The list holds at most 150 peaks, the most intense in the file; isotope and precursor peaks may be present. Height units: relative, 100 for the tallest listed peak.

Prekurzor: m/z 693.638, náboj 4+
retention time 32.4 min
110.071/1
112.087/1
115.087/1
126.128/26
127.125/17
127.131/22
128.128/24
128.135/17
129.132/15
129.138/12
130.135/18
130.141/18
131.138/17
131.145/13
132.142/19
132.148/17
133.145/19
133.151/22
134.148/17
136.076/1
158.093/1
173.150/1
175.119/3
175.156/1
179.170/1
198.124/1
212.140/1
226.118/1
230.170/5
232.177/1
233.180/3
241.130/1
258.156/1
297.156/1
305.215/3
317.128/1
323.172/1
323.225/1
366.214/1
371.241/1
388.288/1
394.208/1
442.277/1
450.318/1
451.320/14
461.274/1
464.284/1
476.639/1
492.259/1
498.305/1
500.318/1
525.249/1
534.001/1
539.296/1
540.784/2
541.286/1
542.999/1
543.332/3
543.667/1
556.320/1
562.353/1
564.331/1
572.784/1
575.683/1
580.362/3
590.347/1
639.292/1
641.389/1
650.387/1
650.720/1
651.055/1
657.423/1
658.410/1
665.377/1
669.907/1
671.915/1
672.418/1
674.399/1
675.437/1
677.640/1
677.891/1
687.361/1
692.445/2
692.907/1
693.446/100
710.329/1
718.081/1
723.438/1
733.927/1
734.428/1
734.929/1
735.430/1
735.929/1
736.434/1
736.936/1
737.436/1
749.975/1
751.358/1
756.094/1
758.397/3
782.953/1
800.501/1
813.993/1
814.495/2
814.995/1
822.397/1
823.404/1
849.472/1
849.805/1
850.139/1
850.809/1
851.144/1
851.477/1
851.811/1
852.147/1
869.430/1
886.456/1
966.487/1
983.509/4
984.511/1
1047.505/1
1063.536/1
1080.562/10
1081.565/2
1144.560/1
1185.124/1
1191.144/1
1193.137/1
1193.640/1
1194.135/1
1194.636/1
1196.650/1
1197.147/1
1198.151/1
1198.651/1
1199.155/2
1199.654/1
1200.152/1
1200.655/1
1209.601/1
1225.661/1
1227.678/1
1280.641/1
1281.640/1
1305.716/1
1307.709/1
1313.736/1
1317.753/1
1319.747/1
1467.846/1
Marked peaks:
y1 175.119
y6 751.358
y7 822.397
y9 1047.505
y10 1144.560
y10(2+) 572.784
b3(2+) 498.305
b4(3+) 476.639
b5(2+) 749.975
b5(3+) 500.318
b6(2+) 814.495
b6(3+) 543.332
b7(3+) 575.683
b9(3+) 650.720
b10(3+) 674.399
y1-17 158.093
y6-64 687.361
y7-64 758.397
y8-64 886.456
y9-64 983.509
y10-64 1080.562
y10-64(2+) 540.784
y11-64 1209.601
y12-64 1280.641
prec-64(4+) 677.640
imm. R-17 112.087
cleaved tag 305.215
tag reporter 126.128
tag reporter 127.125
tag reporter 127.131
tag reporter 128.128
tag reporter 128.135
tag reporter 129.132
tag reporter 129.138
tag reporter 130.135
tag reporter 130.141
tag reporter 131.138
tag reporter 131.145
tag reporter 132.142
tag reporter 132.148
tag reporter 133.145
tag reporter 133.151
tag reporter 134.148
y10-64(2+) isotope 541.286
b6(3+) isotope 543.667
b9(3+) isotope 651.055
prec-64(4+) isotope 677.891
b6(2+) isotope 814.995
y7 isotope 823.404
y9-64 isotope 984.511
y10-64 isotope 1081.565
y12-64 isotope 1281.640
Sequence: (tmtpro)-K(tmtpro)EEK(tmtpro)AEPPQAM(ox)NALMR
Probability correct: 60%
Other candidates: (tmtpro)-K(tmtpro)EEK(tmtpro)AEPPQAMNALM(ox)R (confidence 30%)
The doubt is over which residue is modified.
Source protein: Interleukin enhancer-binding factor 3 (ILF3, Q12906) | Protein's organism: Homo sapiens | Observed mass: 2770.523 Da

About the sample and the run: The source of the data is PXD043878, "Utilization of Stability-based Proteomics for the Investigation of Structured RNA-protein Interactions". Source organism: Homo sapiens. Recorded for this sample: strain: LNCaP; material: nuclear lysate. Peptides were generated by digestion with trypsin. MS/MS on Orbitrap Exploris 480, fragmentation by HCD.